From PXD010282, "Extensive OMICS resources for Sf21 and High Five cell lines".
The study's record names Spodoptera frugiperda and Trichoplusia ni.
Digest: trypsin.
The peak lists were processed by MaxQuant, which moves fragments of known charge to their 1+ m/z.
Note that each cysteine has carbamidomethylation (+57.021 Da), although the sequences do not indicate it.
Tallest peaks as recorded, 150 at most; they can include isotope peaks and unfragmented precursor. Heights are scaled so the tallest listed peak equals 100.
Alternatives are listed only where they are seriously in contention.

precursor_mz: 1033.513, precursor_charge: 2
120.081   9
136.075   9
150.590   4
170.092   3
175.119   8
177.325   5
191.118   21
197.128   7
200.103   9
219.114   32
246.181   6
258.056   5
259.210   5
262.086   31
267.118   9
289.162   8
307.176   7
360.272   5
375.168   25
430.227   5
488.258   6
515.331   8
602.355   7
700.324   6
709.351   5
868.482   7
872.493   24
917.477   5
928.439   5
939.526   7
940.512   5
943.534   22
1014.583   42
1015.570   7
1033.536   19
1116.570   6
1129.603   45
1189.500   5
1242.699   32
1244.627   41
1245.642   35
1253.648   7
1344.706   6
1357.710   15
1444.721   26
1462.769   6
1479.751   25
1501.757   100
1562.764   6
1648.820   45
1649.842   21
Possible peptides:
  AFAQFGSDLDAATQQLLNR | 90%
Molecular formula: C90H140N26O30; Bonds covered: 13 of 18; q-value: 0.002; Neutral mass: 2065.011 Da; Termini: one end was not made by the enzyme
Peak assignments: 120.081: F immonium, 175.119: y1+, 191.118: a2+, 200.103: int(AQ), 219.114: b2+, 289.162: y2+, 515.331: y4+, 872.493: y7+, 943.534: y8+, 1014.583: y9+, 1129.603: y10+, 1242.699: y11+, 1357.710: y12+, 1444.721: y13+, 1501.757: y14+, 1648.820: y15+